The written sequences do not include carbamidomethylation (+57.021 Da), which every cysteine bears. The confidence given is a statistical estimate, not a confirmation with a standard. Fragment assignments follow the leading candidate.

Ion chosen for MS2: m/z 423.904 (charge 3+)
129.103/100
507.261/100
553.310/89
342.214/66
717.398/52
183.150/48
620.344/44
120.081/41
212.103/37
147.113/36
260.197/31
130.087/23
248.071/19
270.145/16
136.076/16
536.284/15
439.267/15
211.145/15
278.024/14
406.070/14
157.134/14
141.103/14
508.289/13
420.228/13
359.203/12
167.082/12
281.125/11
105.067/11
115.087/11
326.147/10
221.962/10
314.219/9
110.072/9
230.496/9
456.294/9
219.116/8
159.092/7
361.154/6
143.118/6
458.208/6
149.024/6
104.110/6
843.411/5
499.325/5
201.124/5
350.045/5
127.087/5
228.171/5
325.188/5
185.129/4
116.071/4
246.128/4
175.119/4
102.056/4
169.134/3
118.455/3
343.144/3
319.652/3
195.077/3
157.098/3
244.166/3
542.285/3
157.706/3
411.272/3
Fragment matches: y1+ +K = 147.113, y2+ +L = 260.197, y3+ +C = 420.228, y4+ +S = 507.261, y5+ +L = 620.344, y6+ +P = 717.398, y6++ = 359.203, b2+ +KV = 228.171, b4+ +GG = 342.214, b5+ +P = 439.267, b6+ +N = 553.310, y1-H2O+ = 129.103, y1-NH3+ = 130.087, b2-NH3+ = 211.145, b4-NH3+ = 325.188, b6-NH3+ = 536.284, a4+ = 314.219, a5+ = 411.272, internal-VG = 157.098, internal-LS = 201.124, internal-PN = 212.103, internal-SC = 248.071, internal-GGPN = 326.147, internal-LSC-H2O = 343.144, internal-LSC = 361.154, internal-PLSC = 458.208
Proposed sequence: KVGGPNPLSCLK - firm, 99%
PTMs: only the fixed ones | Explained intensity: 66% | Source protein: rRNA-processing protein UTP23 homolog (Utp23, Q9CX11) | Residues the ladder does not order: K1-V2

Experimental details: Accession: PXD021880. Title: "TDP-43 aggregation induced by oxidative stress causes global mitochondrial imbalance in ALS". Sample source (organism): Mus musculus. Enzyme: trypsin. Measured on Q Exactive HF. Processing: isotope clusters collapsed and converted to charge 1; other peaks left as measured.